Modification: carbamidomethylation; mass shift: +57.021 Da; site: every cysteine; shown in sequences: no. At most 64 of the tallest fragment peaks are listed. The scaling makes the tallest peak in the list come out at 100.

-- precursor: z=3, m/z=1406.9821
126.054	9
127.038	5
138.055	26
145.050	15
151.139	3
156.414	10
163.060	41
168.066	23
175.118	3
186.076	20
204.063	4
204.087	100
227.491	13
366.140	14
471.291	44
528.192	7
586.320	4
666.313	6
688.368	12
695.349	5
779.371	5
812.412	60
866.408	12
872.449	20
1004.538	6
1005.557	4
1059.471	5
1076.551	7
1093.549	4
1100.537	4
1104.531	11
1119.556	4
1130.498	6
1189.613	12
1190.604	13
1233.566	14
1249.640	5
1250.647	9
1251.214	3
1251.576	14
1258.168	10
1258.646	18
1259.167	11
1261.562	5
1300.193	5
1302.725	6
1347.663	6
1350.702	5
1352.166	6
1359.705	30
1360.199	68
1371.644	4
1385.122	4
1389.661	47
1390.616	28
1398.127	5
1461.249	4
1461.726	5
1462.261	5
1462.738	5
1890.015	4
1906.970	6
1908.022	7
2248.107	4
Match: GNVVTSHGNPILLNSSIPEDPNIK carrying about 1703 Da of N-glycan of unsettled composition, taking the precursor as the M+1 isotope peak (0.90)
Measured neutral mass: 4217.924 Da
Identified fragments:
ox HexNAc fragment	138.055
ox HexNAc-2H2O	168.066
ox HexNAc-H2O	186.076
ox HexNAc	204.087
ox HexHexNAc	366.140
y4	471.291
ox Hex2HexNAc	528.192
y5	586.320
PEDPNI internal	666.313
b7	695.349
y7	812.412
b9	866.408
b11	1076.551
b22-H2O++	1119.556
b12	1189.613
Y0++	1258.168
b13	1302.725
Y1++	1359.705
Y1++ isotope	1360.199
Y2++	1461.249

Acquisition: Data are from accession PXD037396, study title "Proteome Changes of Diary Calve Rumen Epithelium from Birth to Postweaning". The sample was taken from Bos taurus. Recorded for this sample: strain: Holstein; material: rumen epithelium. The proteins underwent trypsin digestion. Mass spectrometer Q Exactive HF, fragmentation HCD.